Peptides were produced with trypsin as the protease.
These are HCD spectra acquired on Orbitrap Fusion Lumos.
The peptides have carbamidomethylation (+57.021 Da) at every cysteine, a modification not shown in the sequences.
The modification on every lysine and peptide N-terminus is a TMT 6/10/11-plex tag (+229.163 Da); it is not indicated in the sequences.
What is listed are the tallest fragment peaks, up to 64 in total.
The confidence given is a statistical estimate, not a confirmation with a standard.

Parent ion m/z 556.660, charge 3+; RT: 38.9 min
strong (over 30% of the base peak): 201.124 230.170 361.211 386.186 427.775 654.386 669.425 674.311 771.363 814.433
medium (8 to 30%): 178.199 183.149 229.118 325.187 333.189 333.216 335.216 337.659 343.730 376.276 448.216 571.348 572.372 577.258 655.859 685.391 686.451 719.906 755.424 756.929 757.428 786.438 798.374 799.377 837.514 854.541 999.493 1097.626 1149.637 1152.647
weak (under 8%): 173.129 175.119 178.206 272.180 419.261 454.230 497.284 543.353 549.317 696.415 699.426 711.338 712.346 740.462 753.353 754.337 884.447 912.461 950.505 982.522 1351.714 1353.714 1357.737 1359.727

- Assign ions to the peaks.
  y_10^2 = 654.386, y_6^2 = 427.775, cleaved tag = 230.170, b_1 = 361.211, b_5 = 814.433, y_4-NH3 = 669.425, b_4 = 685.391, y_6 = 854.541, a_1 = 333.216, a_5 = 786.438, y_4-NH3^2 = 335.216, b_3 = 571.348, y_6-NH3 = 837.514, y_1 = 376.276, y_8 = 1097.626, y_4 = 686.451, PIN internal = 325.187, y_3-NH3 = 572.372, y_4^2 = 343.730, PINE internal = 454.230, y_5-NH3 = 740.462, b_7 = 982.522, y_8^2 = 549.317, y_6-NH3^2 = 419.261, a_3 = 543.353

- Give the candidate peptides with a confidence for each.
  MPINEPAPGRK
Assignment confidence: 99%
Other candidates: none

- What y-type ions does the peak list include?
  y1, y4, y6, y8 and y10.

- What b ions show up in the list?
  b1, b3, b4, b5 and b7.

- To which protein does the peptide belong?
  4-hydroxyphenylpyruvate dioxygenase (Hpd, P49429), residues 238 to 248.

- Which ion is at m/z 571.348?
  m/z 571.348 is due to b_3, that is, the first 3 residues (MPI), charge 1+.